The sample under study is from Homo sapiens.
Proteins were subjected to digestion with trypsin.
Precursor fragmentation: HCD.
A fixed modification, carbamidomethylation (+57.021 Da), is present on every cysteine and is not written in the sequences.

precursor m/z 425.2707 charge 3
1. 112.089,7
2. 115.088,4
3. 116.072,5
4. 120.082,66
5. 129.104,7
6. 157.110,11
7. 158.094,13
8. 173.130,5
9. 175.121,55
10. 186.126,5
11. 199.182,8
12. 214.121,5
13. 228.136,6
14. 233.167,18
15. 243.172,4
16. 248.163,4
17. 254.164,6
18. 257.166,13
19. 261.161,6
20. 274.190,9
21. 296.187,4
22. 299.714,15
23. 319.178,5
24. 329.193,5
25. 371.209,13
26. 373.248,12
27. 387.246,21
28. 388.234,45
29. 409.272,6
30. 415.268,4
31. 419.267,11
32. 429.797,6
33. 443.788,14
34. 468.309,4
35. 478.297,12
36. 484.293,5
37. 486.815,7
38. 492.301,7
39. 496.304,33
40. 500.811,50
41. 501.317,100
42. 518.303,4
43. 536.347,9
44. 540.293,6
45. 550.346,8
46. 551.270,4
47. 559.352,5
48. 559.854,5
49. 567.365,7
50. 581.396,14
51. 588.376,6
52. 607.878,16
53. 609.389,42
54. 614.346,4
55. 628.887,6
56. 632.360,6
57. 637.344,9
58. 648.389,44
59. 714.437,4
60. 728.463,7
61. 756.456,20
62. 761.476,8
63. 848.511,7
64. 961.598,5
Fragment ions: 175.121 is y1 +R; 274.190 is y2 +V; 388.234 is y3 +N; 501.317 is y4 +L; 648.389 is y5 +F; 761.476 is y6 +L; 848.511 is y7 +S; 961.598 is y8 +L; 559.352 is y9^2 +R; 157.110 is b2^2 +RR; 257.166 is b4^2 +LS; 387.246 is b6^2 +LF; 443.788 is b7^2 +L; 500.811 is b8^2 +N; 550.346 is b9^2 +V; 158.094 is y1-NH3; 371.209 is y3-NH3; 484.293 is y4-NH3; 296.187 is b2-NH3; 409.272 is b3-NH3; 496.304 is b4-NH3; 248.163 is b4-H2O^2; 609.389 is b5-NH3; 756.456 is b6-NH3; 492.301 is b8-NH3^2; 419.267 is parent-H2O^3; 186.126 is internal-NV-CO; 214.121 is internal-NV; 228.136 is internal-LN; 233.167 is internal-LF-CO; 261.161 is internal-LF; 112.089 is immonium R-NH3; 120.082 is immonium F; 559.854 is y9^2 M+1
Call: RRLSLFLNVR (prob. 0.99)
Formula: C57H100N20O13 | Matched intensity: 76% | Protein match: Myeloid differentiation primary response protein MyD88 (MYD88, Q99836) | Residues: 31-40